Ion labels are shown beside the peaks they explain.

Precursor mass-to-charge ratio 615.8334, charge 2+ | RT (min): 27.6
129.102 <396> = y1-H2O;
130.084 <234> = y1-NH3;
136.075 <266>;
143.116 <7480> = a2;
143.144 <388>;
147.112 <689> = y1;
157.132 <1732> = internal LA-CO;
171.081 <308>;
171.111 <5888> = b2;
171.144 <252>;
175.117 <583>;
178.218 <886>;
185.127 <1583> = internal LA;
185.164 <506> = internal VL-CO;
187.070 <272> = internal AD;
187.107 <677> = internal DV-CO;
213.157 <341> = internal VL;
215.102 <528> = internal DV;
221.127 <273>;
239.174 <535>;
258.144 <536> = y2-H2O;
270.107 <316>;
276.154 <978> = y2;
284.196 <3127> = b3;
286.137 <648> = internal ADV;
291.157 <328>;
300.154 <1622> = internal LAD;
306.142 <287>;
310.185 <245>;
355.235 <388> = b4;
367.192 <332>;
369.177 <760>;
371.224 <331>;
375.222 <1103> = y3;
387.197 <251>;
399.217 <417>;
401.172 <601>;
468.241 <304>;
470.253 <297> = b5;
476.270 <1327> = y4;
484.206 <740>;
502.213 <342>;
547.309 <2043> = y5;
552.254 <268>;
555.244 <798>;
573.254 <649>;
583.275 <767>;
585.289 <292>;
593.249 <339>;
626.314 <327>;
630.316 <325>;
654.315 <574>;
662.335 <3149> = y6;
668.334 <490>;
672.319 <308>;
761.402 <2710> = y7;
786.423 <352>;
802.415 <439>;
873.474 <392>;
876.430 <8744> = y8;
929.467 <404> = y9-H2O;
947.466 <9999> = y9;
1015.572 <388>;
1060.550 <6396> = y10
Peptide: AVLADVDATVEK (firm, 99%)
Formula: C53H91N13O20
Precursor error: +1.6 ppm
Explained intensity: 80%
From protein: Uncharacterized protein (I4F81_004157, A0ACC3BU52)
Location: 77-88
Order taken from the database: A1-V2

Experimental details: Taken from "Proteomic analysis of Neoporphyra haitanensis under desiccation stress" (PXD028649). Organism: Pyropia haitanensis. Freeze-dried thalli lysed in SDT buffer, acetone-precipitated, trypsin-digested, desalted; peptides fractionated and analysed by nano-LC (Easy-nLC 1200, PepMap C18) MS/MS on an Orbitrap Fusion Lumos; label-free quantification. Sample conditions: material: thalli; treatment: desiccation to 5% relative water content. Digestion was done with trypsin. Peptides were fragmented with HCD and the spectra were recorded on Orbitrap Fusion Lumos.